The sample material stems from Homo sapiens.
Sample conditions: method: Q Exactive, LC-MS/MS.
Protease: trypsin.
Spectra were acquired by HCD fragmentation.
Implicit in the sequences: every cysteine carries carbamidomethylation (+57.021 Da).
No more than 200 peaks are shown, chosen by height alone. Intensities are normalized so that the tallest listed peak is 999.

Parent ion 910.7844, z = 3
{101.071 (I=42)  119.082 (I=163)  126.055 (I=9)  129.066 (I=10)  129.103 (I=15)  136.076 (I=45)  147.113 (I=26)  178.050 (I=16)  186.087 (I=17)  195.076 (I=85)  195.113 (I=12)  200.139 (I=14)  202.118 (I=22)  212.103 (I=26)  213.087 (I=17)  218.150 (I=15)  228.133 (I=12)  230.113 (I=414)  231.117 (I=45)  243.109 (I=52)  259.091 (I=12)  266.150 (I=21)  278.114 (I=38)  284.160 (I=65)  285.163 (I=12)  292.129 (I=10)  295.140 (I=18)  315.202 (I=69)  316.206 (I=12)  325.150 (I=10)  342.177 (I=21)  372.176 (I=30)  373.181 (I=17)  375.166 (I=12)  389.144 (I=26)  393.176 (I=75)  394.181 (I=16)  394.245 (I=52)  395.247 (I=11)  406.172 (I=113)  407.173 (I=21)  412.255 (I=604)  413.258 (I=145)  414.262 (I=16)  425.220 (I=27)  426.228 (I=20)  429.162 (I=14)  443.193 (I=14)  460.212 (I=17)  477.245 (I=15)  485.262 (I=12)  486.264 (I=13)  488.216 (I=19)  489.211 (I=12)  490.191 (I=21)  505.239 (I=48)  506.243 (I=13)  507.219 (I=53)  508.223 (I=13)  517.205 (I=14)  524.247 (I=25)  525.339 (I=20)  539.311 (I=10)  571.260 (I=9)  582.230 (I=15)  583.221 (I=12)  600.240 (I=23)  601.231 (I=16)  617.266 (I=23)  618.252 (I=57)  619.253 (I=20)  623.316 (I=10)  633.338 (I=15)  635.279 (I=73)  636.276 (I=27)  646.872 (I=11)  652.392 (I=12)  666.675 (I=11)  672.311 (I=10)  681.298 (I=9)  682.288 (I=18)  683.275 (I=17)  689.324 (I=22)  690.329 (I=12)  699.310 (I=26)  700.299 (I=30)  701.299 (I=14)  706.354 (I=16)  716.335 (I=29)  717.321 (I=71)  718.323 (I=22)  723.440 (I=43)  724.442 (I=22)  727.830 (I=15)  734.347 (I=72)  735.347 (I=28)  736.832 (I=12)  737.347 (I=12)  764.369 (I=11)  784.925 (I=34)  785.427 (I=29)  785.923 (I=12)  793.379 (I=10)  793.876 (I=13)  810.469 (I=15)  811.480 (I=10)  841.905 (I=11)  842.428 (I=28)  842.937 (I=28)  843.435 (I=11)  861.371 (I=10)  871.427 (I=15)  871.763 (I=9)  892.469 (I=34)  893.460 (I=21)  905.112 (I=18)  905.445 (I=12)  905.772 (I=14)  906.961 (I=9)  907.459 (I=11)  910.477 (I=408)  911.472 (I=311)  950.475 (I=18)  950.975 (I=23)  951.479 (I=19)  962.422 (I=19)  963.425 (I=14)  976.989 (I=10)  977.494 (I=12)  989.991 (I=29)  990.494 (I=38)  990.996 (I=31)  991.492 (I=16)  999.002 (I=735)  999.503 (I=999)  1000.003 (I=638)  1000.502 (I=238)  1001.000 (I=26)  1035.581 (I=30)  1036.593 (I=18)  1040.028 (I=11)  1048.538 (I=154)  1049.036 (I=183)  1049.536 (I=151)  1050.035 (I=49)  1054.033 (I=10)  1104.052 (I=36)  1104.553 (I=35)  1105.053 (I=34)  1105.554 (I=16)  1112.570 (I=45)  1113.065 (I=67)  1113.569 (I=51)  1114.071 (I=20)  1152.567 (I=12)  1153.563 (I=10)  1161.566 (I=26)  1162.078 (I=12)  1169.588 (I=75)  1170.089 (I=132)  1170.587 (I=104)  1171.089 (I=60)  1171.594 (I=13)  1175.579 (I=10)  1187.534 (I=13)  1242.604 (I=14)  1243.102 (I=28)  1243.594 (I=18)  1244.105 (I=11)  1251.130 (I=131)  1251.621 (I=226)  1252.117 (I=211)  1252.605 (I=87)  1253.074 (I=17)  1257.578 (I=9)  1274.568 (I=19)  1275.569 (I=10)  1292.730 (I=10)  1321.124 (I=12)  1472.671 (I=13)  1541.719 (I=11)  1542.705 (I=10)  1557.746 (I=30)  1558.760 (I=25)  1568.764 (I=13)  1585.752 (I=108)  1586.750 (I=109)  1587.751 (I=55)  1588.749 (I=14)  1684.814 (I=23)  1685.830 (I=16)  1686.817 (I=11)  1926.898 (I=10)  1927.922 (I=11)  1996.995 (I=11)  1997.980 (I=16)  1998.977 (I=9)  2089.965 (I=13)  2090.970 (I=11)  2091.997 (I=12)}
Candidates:
1. TQYNQVPSEDFERTPQSPTLPPAK, 0.99
Formula: C120H184N32O41; Theoretical neutral mass: 2729.3297 Da; Precursor mass error: +0.6 ppm; Matched intensity: 74%; Bonds covered: 17 of 23; Protein: Coxsackievirus and adenovirus receptor (CXADR, P78310); Position in protein: 316-339; Protein's organism: Homo sapiens; Precursor neutral mass: 2729.331 Da; Order taken from the database: T1-Q2, E9-D10, F11-E12, R13-T14, P15-Q16, P18-T19
Marked peaks: 101.071 Imm-Q; 129.103 y1-H2O; 136.076 Imm-Y; 147.113 y1; 195.113 int PP; 200.139 y2-H2O; 202.118 a2; 212.103 b2-H2O; 213.087 b2-NH3; 218.150 y2; 228.133 int QV; 230.113 b2; 231.117 b2 isotope; 243.109 int NQ; 266.150 int PPA; 278.114 int YN; 284.160 int VPS; 285.163 int VPS isotope; 292.129 int QY; 315.202 y3; 316.206 y3 isotope; 342.177 int NQV; 375.166 b3-H2O; 393.176 b3; 394.181 b3 isotope; 394.245 y4-H2O; 395.247 y4-H2O isotope; 406.172 int QYN; 407.173 int QYN isotope; 412.255 y4; 413.258 y4 isotope; 414.262 y4 2nd isotope; 429.162 int PSED; 489.211 b4-H2O; 490.191 b4-NH3; 505.239 int YNQV; 506.243 int YNQV isotope; 507.219 b4; 508.223 b4 isotope; 525.339 y5; 617.266 b5-H2O; 618.252 b5-NH3; 619.253 b5-NH3 isotope; 635.279 b5; 646.872 y12++; 706.354 a6; 716.335 b6-H2O; 717.321 b6-NH3; 718.323 b6-NH3 isotope; 723.440 y7; 724.442 y7 isotope; 734.347 b6; 735.347 b6 isotope; 784.925 y14++; 785.427 y14++ isotope; 785.923 y14++ 2nd isotope; 810.469 y8; 811.480 y8 isotope; 905.112 precursor-NH3+++; 905.445 precursor-NH3+++ isotope; 905.772 precursor-NH3+++ 2nd isotope; 906.961 y16++; 907.459 y16++ isotope; 950.475 y17++; 950.975 y17++ isotope; 951.479 y17++ 2nd isotope; 989.991 y18-H2O++; 990.494 y18-H2O++ isotope; 990.996 y18-H2O++ 2nd isotope; 991.492 y18-H2O++ 3rd isotope; 999.002 y18++; 999.503 y18++ isotope; 1000.003 y18++ 2nd isotope; 1000.502 y18++ 3rd isotope; 1035.581 y10; 1036.593 y10 isotope; 1040.028 y19-NH3++; 1048.538 y19++; 1049.036 y19++ isotope; 1049.536 y19++ 2nd isotope; 1050.035 y19++ 3rd isotope; 1104.052 y20-NH3++; 1104.553 y20-NH3++ isotope; 1105.053 y20-NH3++ 2nd isotope; 1105.554 y20-NH3++ 3rd isotope; 1112.570 y20++; 1113.065 y20++ isotope; 1113.569 y20++ 2nd isotope; 1114.071 y20++ 3rd isotope; 1169.588 y21++; 1170.089 y21++ isotope; 1170.587 y21++ 2nd isotope; 1171.089 y21++ 3rd isotope; 1242.604 y22-NH3++; 1243.102 y22-NH3++ isotope; 1243.594 y22-NH3++ 2nd isotope; 1244.105 y22-NH3++ 3rd isotope; 1251.130 y22++; 1251.621 y22++ isotope; 1252.117 y22++ 2nd isotope; 1292.730 y12; 1996.995 y18